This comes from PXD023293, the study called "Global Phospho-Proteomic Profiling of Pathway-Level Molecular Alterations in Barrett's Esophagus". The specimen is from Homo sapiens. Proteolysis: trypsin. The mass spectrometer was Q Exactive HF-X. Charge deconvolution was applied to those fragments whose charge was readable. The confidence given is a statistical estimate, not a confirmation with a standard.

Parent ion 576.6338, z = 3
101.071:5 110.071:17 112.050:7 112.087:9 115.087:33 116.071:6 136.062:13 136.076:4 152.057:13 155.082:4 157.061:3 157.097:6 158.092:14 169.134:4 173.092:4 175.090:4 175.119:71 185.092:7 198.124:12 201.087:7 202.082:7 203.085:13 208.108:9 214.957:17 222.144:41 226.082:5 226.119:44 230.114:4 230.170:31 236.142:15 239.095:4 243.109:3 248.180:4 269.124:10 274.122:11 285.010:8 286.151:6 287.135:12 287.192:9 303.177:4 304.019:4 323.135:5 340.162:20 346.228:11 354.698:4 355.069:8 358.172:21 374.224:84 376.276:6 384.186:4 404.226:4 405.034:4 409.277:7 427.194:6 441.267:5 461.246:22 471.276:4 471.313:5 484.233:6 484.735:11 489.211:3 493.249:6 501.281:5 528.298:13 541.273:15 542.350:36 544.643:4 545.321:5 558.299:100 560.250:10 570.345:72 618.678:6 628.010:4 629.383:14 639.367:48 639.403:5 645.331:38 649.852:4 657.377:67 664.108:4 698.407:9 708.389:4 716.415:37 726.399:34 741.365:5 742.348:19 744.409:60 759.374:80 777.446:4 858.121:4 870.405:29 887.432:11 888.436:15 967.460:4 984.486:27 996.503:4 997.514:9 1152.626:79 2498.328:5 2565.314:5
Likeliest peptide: (tmt)-GSPVSSPQNSPGTQR [99%]
Calculated mass: 1726.8801 Da
Explained intensity: 68%
Cleavages seen: 14 of 14
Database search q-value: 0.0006
Stretches of unproven order: none
Ion assignments: immonium Q (101.07), immonium R-17 (112.09), int PG (155.08), int SP-28 (157.10), y1-17 (158.09), y1 (175.12), int SP (185.09), int PQ-28 (198.12), int NS (202.08), int PQ (226.12), int TQ (230.11), cleaved tag (230.17), int QN (243.11), int GTQ-18 (269.12), y2-17 (286.15), int GTQ (287.14), b1 (287.19), y2 (303.18), int PQN (340.16), a2 (346.23), b2 (374.22), int PGTQ (384.19), y3 (404.23), int SPQN (427.19), y4 (461.25), b3 (471.28), y9-17^2 (484.23), y5-17 (541.27), a4 (542.35), y5 (558.30), b4 (570.35), a5 (629.38), b5-18 (639.37), y6 (645.33), b5 (657.38), a6 (716.42), b6-18 (726.40), y7-18 (741.37), y7-17 (742.35), b6 (744.41), y7 (759.37), y8-17 (870.41), y8 (887.43), y9-17 (967.46), y9 (984.49)